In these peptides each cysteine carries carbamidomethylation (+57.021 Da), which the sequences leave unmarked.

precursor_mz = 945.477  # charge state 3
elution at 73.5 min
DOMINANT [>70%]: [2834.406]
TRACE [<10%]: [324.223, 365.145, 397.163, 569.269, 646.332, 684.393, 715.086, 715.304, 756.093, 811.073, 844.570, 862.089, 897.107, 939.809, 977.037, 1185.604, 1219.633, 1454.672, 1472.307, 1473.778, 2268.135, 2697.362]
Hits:
* HCVAVPTCSSELLKPIHDIAAEATSK, probability 60%
* other, probability 40%
Observed mass: 2833.409 Da
Marked peaks:
2834.406 precursor
2268.135 y21
2697.362 y25
397.163 b3
1454.672 b13
1219.633 y23++
939.809 precursor-NH3+++

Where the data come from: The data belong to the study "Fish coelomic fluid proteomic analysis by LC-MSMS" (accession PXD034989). The digesting enzyme was trypsin. Data acquired on timsTOF Pro.